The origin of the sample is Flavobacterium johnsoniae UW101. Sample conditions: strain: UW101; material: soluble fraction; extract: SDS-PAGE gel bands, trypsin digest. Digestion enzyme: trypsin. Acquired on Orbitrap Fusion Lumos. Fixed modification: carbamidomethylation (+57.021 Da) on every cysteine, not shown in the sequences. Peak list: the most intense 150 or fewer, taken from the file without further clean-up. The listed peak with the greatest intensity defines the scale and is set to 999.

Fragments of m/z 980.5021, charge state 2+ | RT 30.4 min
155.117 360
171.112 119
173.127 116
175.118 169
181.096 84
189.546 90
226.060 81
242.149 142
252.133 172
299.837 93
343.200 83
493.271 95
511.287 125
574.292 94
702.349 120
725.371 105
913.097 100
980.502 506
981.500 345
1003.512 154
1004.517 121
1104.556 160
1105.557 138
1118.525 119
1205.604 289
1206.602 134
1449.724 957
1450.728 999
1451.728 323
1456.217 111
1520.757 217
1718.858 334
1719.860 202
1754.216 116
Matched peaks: 175.118 y1; 574.292 y5; 702.349 y6; 1003.512 y9; 1104.556 y10; 1205.604 y11; 1449.724 y13; 725.371 y13^2; 1520.757 y14; 1718.858 y16; 155.117 b1; 242.149 b2; 511.287 b5; 493.271 b5-H2O; 980.502 precursor^2; 1004.517 y9+i; 1105.557 y10+i; 1206.602 y11+i; 1450.728 y13+i; 1451.728 y13+2i; 1719.860 y16+i
Likeliest peptide: (+26.02)-KSPTAPFTTSTLQQEAAR - 90%
Calculated monoisotopic mass: 1959.0062 Da | Intensity explained: 78% | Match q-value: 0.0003 | Protein: DNA topoisomerase 1 (topA, A5FIU3) | Position in protein: 243-260 | Organism: Flavobacterium johnsoniae | Residues whose order the peaks leave open: P3-T4, P6-F7, S10-L12, Q14-A17